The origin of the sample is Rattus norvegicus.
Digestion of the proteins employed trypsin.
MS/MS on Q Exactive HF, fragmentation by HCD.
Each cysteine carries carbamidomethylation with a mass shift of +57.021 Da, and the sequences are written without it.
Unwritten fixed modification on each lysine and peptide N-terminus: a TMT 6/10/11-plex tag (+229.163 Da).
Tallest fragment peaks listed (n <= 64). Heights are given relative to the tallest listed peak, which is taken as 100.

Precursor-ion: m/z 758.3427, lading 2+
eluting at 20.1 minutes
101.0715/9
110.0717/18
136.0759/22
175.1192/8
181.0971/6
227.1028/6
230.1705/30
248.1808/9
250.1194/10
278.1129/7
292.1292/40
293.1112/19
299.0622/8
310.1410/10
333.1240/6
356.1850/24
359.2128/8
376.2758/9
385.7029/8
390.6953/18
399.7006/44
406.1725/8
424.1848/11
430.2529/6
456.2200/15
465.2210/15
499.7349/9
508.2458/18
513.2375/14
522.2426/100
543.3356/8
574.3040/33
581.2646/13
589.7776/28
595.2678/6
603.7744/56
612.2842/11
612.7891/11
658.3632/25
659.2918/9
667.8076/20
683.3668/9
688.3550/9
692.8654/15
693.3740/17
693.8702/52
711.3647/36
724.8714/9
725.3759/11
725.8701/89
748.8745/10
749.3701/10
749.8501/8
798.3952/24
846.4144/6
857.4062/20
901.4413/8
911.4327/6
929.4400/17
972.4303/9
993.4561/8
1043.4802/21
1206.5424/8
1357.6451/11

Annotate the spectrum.
immonium Q (101.07); immonium H (110.07); immonium Y (136.08); whole tag (230.17); int. NY-CO (250.12); int. NY (278.11); y2-H2O+ (292.13); y2-NH3+ (293.11); y2+ (310.14); int. SMN (333.12); b5-H2O++ (390.70); b5++ (399.70); int. NYQ (406.17); b6-H2O++ (456.22); b6++ (465.22); b7-H2O++ (513.24); b7++ (522.24); b3+ (574.30); b8-NH3++ (595.27); b8++ (603.77); b9-NH3++ (659.29); b9++ (667.81); a4+ (683.37); b4+ (711.36); b5+ (798.40); a6+ (901.44); b6-H2O+ (911.43); b6+ (929.44); b7+ (1043.48); b8+ (1206.54)

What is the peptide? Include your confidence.
NTEHSMNYQY
Certainty: confident

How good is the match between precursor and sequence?
The deviation from the calculated m/z of 758.3404 is +3.0 ppm.

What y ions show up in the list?
y2.

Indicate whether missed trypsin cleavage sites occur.
Missed cleavages: none.

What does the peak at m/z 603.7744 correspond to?
At m/z 603.7744: b8++, corresponding to the first 8 residues (NTEHSMNY), charge 2+.